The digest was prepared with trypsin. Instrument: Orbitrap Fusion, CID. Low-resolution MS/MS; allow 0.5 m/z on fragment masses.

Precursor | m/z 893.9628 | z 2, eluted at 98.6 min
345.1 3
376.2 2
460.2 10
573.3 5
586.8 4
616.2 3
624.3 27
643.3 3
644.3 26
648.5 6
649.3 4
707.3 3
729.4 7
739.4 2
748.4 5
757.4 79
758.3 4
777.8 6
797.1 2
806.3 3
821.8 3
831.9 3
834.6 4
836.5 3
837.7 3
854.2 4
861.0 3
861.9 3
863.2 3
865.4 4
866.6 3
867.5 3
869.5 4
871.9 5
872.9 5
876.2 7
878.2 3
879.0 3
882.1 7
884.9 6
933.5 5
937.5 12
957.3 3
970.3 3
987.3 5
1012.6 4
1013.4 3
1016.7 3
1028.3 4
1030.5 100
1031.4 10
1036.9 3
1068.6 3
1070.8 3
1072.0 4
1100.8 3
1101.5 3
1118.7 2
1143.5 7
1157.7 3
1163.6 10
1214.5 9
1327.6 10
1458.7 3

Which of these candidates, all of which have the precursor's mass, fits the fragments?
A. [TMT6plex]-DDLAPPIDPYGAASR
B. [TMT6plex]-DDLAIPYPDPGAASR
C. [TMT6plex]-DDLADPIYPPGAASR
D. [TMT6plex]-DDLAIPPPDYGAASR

[TMT6plex]-DDLAIPPPDYGAASR, choice D.

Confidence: 99%
Fragment ions: 345.1 (b1), 460.2 (b2), 573.3 (b3), 616.2 (a4), 624.3 (y6), 644.3 (b4), 729.4 (a5), 757.4 (b5), 758.3 (b5+i), 836.5 (b6-18), 884.9 (p-18^2), 1030.5 (y10), 1031.4 (y10+i), 1143.5 (y11), 1163.6 (b9), 1214.5 (y12), 1327.6 (y13)